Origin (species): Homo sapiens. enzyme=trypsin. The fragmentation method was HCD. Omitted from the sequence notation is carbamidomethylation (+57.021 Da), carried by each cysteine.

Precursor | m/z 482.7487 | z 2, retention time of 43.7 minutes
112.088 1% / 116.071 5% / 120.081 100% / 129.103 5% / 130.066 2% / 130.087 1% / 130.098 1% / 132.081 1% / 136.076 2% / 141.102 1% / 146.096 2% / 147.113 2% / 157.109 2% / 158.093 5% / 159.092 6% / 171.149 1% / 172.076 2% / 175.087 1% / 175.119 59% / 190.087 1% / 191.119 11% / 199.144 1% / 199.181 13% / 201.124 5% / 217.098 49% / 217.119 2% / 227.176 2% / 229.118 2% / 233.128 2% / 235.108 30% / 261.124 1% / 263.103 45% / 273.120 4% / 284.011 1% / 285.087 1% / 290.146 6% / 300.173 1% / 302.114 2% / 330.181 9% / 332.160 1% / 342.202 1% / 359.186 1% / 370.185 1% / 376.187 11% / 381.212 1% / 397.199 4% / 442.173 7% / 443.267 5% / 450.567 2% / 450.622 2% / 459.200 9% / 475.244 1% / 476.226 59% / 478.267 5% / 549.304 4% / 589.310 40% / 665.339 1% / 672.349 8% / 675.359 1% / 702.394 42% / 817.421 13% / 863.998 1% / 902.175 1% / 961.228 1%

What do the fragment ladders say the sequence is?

Converting the precursor at m/z 482.7487 (2+) to neutral mass gives 963.483 Da.

Reading the y ions from the C-terminus, with water plus a proton (19.018) as the start:
y1 175.119: +156.101 = R
y2 290.146: +115.027 = tentatively D
y3 476.226: +186.080 = W
y4 589.310: +113.084 = L/I
y5 702.394: +113.084 = L/I
y6 817.421: +115.027 = D
MH+ minus the last y ion: 147.07 = F

Take a proton (1.007) as the start and read the b series from the N-terminus:
b2 263.103: +262.096 = possibly D + F, or M + M
b3 376.187: +113.084 = L/I

The steps fix FDLLW(115.027 Da)R, where a mass stands for residues that they leave open. Each L may be isoleucine.

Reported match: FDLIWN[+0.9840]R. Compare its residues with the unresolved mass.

115.027 Da is N[+0.9840], whose residues add up to 115.027.
Its calculated mass is 963.481 Da, and the precursor gives 963.483.

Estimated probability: 99%
Interpreted peaks: {"175.119": "y1", "290.146": "y2", "476.226": "y3", "589.310": "y4", "702.394": "y5", "817.421": "y6", "263.103": "b2", "376.187": "b3", "157.109": "y1-H2O", "158.093": "y1-NH3", "273.120": "y2-NH3", "459.200": "y3-NH3", "235.108": "a2", "199.181": "int(LI-CO)", "201.124": "int(DL-CO)", "227.176": "int(LI)", "229.118": "int(DL)", "300.173": "int(IW)", "302.114": "int(WN[+0.9840])", "342.202": "int(DLI)", "112.088": "imm R-NH3", "120.081": "imm F", "159.092": "imm W"}